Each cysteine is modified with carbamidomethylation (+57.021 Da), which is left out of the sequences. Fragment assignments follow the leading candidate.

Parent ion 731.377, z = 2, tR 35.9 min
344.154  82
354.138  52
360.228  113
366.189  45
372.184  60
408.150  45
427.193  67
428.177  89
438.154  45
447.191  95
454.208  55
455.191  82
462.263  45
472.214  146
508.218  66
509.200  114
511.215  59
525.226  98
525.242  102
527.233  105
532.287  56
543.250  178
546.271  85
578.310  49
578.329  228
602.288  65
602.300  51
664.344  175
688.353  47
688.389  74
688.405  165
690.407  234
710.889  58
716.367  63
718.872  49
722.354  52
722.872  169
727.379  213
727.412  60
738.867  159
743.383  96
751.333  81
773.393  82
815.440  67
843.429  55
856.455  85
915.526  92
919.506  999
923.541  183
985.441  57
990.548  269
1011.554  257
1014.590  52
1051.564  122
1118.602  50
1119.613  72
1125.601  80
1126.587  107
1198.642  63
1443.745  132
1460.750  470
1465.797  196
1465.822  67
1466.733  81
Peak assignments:
360.228: y_4
578.329: y_6 +AF
919.506: y_9 +PMI
990.548: y_10 +A
1118.602: y_11 +Q
344.154: b_4
472.214: b_5 +Q
543.250: b_6 +A
454.208: b_5-H2O
455.191: b_5-NH3
525.242: b_6-H2O
722.872: precursor-NH3(2+)
Proposed peptides:
- ATGNQAPMIAFGGVK | high
Calculated mass: 1460.7446 Da
Intensity explained: 32%
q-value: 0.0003
Protein match: 2-hydroxychromene-2-carboxylate isomerase (CCNA_00680, A0A0H3C7J7)
Protein's organism: Caulobacter vibrioides
Measured neutral mass: 1460.739 Da
Order not shown by the fragments: A1-N4, P7-I9, A10-F11, G12-K15

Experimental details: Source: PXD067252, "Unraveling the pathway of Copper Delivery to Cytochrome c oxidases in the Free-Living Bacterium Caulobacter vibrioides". Biological source: Caulobacter vibrioides NA1000. The sample: strain: NA1000; material: whole cells. Digestion of the proteins employed trypsin. The spectra were recorded on timsTOF Pro.